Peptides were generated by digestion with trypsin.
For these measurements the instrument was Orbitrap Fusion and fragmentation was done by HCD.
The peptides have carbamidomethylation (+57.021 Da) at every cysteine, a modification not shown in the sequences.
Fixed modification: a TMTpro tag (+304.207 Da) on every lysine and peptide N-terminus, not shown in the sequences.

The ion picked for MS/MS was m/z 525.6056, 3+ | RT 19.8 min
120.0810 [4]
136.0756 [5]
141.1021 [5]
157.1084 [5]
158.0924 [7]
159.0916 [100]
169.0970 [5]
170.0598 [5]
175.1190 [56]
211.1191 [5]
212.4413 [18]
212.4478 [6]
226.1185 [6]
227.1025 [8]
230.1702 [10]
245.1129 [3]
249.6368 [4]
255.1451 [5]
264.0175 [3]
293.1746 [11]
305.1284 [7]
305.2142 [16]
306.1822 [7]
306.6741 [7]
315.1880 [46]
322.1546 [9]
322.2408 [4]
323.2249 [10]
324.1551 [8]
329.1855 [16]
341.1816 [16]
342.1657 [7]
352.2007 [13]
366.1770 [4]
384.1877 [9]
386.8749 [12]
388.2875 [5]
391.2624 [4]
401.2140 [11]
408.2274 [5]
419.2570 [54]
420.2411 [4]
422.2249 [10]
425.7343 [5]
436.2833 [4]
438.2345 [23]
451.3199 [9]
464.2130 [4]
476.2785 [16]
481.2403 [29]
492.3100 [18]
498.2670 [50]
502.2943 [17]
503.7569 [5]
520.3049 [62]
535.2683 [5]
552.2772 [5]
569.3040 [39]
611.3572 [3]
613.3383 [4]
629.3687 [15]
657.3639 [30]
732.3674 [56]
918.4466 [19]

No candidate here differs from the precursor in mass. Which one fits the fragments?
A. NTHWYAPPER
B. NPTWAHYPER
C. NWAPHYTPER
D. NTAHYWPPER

A fits best.

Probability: 99%
Fragment matches:
* 175.1190 = y1+
* 401.2140 = y3+
* 498.2670 = y4+
* 249.6368 = y4++
* 569.3040 = y5+
* 732.3674 = y6+
* 918.4466 = y7+
* 419.2570 = b1+
* 520.3049 = b2+
* 657.3639 = b3+
* 329.1855 = b3++
* 422.2249 = b4++
* 503.7569 = b5++
* 157.1084 = y1-H2O+
* 158.0924 = y1-NH3+
* 384.1877 = y3-NH3+
* 481.2403 = y4-NH3+
* 552.2772 = y5-NH3+
* 502.2943 = b2-H2O+
* 391.2624 = a1+
* 492.3100 = a2+
* 629.3687 = a3+
* 141.1021 = internal AP-CO
* 169.0970 = internal AP
* 227.1025 = internal PE
* 324.1551 = internal PPE
* 136.0756 = immonium Y
* 159.0916 = immonium W
* 305.2142 = cleaved tag